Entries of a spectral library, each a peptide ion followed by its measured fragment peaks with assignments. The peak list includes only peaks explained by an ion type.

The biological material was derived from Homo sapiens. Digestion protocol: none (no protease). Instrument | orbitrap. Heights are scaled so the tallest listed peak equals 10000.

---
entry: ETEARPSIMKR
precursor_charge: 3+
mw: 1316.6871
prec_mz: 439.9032
ions:
  112.087: 851  # immonium R-NH3
  167.081: 1134  # internal-PS-H2O
  175.119: 4426  # y1
  185.092: 2174  # internal-PS
  203.103: 817  # a2
  213.087: 1293  # b2-H2O
  228.145: 562  # internal-AR
  231.098: 375  # b2
  260.143: 323  # internal-MK
  286.188: 474  # y2-NH3
  303.214: 958  # y2
  339.178: 450  # internal-EAR-H2O
  357.188: 625  # internal-EAR
  417.228: 362  # y3-NH3
  434.254: 3606  # y3
  471.272: 415  # y8-NH3(2+)
  547.338: 645  # y4
  569.268: 1443  # b5-H2O
  634.371: 1250  # y5
  731.422: 7295  # y6
  753.351: 797  # b7-H2O
  870.499: 967  # y7-NH3
  887.522: 1487  # y7
  941.533: 327  # y8-NH3
  958.560: 10000  # y8
  1069.592: 6284  # y9-H2O
  1087.604: 8921  # y9
  1188.649: 2737  # y10
Confidence: confident, 99%

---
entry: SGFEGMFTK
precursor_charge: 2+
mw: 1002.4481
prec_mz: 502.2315
ions:
  117.066: 609  # a2
  120.081: 10000  # immonium F
  129.102: 1104  # y1-H2O
  130.086: 428  # y1-NH3
  145.061: 637  # b2
  147.113: 664  # y1
  177.102: 952  # internal-GF-CO
  187.072: 295  # internal-EG
  189.069: 172  # internal-GM
  205.097: 216  # internal-GF
  221.129: 192  # internal-FT-CO
  230.150: 419  # y2-H2O
  231.113: 213  # internal-FT-H2O
  231.134: 1860  # y2-NH3
  248.161: 1655  # y2
  249.124: 869  # internal-FT
  274.119: 144  # b3-H2O
  277.119: 409  # internal-FE
  292.130: 190  # b3
  300.101: 163  # internal-EGM-H2O
  318.112: 533  # internal-EGM
  334.140: 438  # internal-GFE
  336.137: 267  # internal-GMF
  377.218: 171  # y3-H2O
  380.162: 102  # internal-MFT
  395.229: 852  # y3
  437.185: 293  # internal-GMFT
  465.180: 141  # internal-FEGM
  526.270: 313  # y4
  565.281: 149  # y5-H2O
  583.290: 1951  # y5
  694.323: 612  # y6-H2O
  712.332: 1880  # y6
  859.403: 201  # y7
  916.422: 261  # y8
Confidence: confident, 99%

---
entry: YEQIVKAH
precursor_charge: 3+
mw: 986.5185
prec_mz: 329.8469
ions:
  72.082: 1455  # immonium V
  84.045: 1504  # immonium E-H2O
  84.081: 541  # immonium K-NH3
  86.097: 2235  # immonium L/I
  101.071: 273  # immonium Q
  102.056: 648  # immonium E
  110.072: 1115  # immonium H
  136.076: 10000  # immonium Y
  156.077: 2761  # y1
  209.103: 158  # y2-H2O
  227.114: 2028  # y2
  240.098: 1263  # internal-EQ-H2O
  258.109: 690  # internal-EQ
  293.114: 170  # b2
  355.209: 1704  # y3
  403.730: 566  # y7-H2O(2+)
  421.172: 283  # b3
  454.279: 1602  # y4
  567.362: 875  # y5
  678.395: 518  # y6-NH3
Confidence: confident, 99%